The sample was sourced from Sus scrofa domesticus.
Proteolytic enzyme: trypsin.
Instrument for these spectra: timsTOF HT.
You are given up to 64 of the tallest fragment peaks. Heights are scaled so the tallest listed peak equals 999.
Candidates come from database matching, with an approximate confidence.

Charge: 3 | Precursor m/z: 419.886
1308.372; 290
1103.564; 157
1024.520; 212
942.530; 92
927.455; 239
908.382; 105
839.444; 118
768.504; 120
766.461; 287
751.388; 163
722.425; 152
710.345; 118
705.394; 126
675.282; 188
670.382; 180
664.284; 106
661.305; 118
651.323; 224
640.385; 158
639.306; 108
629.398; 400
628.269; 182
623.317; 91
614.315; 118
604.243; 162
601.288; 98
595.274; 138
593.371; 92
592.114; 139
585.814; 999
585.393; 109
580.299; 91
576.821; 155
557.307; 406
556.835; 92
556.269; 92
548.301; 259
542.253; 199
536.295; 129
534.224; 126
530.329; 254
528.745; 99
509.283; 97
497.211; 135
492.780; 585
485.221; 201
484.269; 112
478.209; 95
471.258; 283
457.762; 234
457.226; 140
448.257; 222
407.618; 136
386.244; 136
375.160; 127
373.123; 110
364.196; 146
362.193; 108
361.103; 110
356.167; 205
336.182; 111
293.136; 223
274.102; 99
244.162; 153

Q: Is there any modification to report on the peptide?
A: No modification to report.

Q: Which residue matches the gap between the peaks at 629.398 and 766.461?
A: The interval measures 137.063 and matches histidine (H), residue mass 137.059.

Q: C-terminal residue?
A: K, that is, lysine.

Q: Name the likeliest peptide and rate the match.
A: SGEAFHVGKTPK
Probability: 99%

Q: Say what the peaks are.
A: y11^2 = 585.814, y9^2 = 492.780, y10^2 = 557.307, y6 = 629.398, y7 = 766.461, y10-18^2 = 548.301, y5 = 530.329, y8-18^2 = 448.257, int(AFH) = 356.167, y11-18^2 = 576.821, y2 = 244.162, b9^2 = 457.226, y9-17^2 = 484.269, b3 = 274.102

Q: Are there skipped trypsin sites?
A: Total missed: 1 (after K9).

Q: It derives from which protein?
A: Alpha-2-HS-glycoprotein (AHSG, P29700), residues 323 to 334; it is shared, with other genes numbering 1.